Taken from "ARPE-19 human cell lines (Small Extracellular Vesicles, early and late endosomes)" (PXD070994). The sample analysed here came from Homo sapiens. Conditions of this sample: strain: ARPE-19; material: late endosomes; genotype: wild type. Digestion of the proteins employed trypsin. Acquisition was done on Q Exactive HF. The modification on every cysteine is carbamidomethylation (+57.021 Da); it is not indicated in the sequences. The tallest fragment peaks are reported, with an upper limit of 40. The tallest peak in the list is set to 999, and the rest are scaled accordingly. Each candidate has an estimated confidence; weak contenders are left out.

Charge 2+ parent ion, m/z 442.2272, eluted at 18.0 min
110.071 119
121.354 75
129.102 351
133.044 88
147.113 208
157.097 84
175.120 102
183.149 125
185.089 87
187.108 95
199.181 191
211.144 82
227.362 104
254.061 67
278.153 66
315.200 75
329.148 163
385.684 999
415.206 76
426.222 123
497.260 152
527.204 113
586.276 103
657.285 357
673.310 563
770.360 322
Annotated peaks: 147.113 is y1 +K | 278.153 is y2 +M | 586.276 is y5 +GNH | 673.310 is y6 +S | 770.360 is y7 +P | 385.684 is y7++ | 211.144 is b2 +LP | 129.102 is y1-H2O | 183.149 is a2 | 110.071 is imm(H)
Rank 1: LPSGNHMK
ID confidence: 99%
Alternatives: none found
PTMs: none | Molecular formula: C37H62N12O11S | Calculated mass: 882.4382 Da | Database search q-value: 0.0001 | Protein: Cell surface glycoprotein MUC18 (MCAM, P43121) | Observed mass: 882.440 Da | Order not fixed by the main ion series: G4-H6